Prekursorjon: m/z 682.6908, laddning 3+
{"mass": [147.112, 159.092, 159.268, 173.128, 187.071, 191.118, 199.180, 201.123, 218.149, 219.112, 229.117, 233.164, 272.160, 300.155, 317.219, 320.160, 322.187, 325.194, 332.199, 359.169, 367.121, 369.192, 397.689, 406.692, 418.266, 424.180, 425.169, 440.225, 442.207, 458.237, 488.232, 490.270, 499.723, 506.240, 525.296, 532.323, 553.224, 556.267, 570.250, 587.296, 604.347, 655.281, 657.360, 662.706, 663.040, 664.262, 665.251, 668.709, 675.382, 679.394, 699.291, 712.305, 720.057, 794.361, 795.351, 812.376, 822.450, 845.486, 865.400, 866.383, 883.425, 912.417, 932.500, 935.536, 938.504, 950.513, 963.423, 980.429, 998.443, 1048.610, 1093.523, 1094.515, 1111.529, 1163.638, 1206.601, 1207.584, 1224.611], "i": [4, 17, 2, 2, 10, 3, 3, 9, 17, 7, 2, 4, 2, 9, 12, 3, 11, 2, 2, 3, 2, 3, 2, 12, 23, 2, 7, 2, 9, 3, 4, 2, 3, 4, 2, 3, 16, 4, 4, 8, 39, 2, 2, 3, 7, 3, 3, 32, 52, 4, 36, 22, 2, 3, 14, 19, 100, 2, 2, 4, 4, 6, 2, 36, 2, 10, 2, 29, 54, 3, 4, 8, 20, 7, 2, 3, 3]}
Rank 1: QPTDQELADLLFAWTVAK (firm)
Chemical formula: C94H144N22O29
Calculated mass: 2045.0470 Da
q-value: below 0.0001
Organism: Paracoccus denitrificans
Assignments:
147.112 → y1
218.149 → y2
317.219 → y3
418.266 → y4
604.347 → y5
675.382 → y6
822.450 → y7
935.536 → y8
1048.610 → y9
1163.638 → y10
570.250 → b5
699.291 → b6
812.376 → b7
883.425 → b8
998.443 → b9
1111.529 → b10
1224.611 → b11
201.123 → y2-NH3
657.360 → y6-H2O
424.180 → b4-H2O
425.169 → b4-NH3
553.224 → b5-NH3
794.361 → b7-H2O
795.351 → b7-NH3
865.400 → b8-H2O
866.383 → b8-NH3
980.429 → b9-H2O
1093.523 → b10-H2O
1094.515 → b10-NH3
1206.601 → b11-H2O
1207.584 → b11-NH3
187.071 → internal AD
191.118 → internal FA-CO
219.112 → internal FA
229.117 → internal DL
272.160 → internal TVA
300.155 → internal LAD
332.199 → internal LFA
359.169 → internal AWT
458.237 → internal AWTV
506.240 → internal FAWT
159.092 → imm. W
Another precursor seems to contribute: HPALLFVDGVSSIGSMDFR/3 at m/z 683.35, with y2 322.187, b5 532.323, y5 655.281, b6 679.394, y6 712.305, y8 912.417, b9 950.513

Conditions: The sample was sourced from Paracoccus denitrificans SD1. Recorded for this sample: material: cells. The digestion used trypsin. Which instrument and fragmentation? Orbitrap Exploris 480 and HCD.